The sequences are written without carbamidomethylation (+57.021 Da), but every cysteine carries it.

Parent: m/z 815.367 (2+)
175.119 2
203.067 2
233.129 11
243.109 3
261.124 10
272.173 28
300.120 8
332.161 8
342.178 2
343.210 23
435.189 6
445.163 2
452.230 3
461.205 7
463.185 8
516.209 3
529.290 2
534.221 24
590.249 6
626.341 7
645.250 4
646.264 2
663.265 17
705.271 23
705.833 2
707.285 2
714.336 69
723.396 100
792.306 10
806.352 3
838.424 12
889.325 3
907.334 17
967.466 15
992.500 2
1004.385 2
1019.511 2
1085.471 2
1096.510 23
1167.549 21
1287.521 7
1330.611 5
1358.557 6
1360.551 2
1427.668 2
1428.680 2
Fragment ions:
175.119,y1
272.173,y2
343.210,y3
529.290,y4
626.341,y5
723.396,y6
838.424,y7
967.466,y8
1096.510,y9
1167.549,y10
1330.611,y11
1427.668,y12
714.336,y12²⁺
203.067,b2
300.120,b3
463.185,b4
534.221,b5
663.265,b6
792.306,b7
907.334,b8
1004.385,b9
1287.521,b11
1358.557,b12
516.209,b5-H2O
645.250,b6-H2O
889.325,b8-H2O
435.189,a4
806.352,prec-H2O²⁺
233.129,int(PY-CO)
261.124,int(PY)
332.161,int(PYA)
452.230,int(PPWA)
461.205,int(PYAE)
590.249,int(PYAEE)
705.271,int(PYAEED)
1428.680,y12 isotope
Peptide: SDPYAEEDPPWAPR
Probability correct: 99%
Other possibilities: none
Modified residues: none
Molecular formula: C73H100N18O25
Matched intensity: 96%
Backbone bonds with an ion: 12 of 13
From protein: Abl interactor 2 (ABI2, Q9NYB9)
Species: Homo sapiens
Measured neutral mass: 1628.719 Da

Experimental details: Organism: Homo sapiens. Dissociation method: HCD.